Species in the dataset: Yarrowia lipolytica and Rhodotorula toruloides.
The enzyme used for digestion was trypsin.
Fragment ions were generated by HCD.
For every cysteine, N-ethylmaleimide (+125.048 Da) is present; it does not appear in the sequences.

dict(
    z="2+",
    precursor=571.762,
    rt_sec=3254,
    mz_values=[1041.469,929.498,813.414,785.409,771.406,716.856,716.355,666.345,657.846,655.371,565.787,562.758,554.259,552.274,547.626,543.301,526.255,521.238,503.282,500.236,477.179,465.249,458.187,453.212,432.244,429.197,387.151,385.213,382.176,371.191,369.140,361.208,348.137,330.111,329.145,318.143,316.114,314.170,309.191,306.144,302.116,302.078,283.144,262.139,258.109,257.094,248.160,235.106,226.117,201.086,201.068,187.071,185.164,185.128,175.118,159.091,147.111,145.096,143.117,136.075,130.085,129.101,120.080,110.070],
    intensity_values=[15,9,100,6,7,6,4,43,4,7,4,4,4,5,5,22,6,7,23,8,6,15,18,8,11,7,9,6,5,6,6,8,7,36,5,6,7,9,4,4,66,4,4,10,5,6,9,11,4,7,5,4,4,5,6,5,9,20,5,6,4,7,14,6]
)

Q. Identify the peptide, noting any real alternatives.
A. TCFYAAVDK
Posterior probability: 0.99

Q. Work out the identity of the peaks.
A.
147.111	y1
262.139	y2
361.208	y3
432.244	y4
503.282	y5
666.345	y6
813.414	y7
1041.469	y8
521.238	y8 2+
330.111	b2
477.179	b3
129.101	y1-H2O
130.085	y1-NH3
302.116	a2
562.758	p-H2O 2+
235.106	int(YA)
306.144	int(YAA)
382.176	int(FYA)
453.212	int(FYAA)
120.080	immonium F
136.075	immonium Y

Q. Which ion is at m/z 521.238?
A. The peak at m/z 521.238 comes from y8 2+, that is, the last 8 residues (CFYAAVDK), charge 2+.

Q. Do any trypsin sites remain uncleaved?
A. Missed cleavages: none.

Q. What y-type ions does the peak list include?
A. y1, y2, y3, y4, y5, y6, y7 and y8.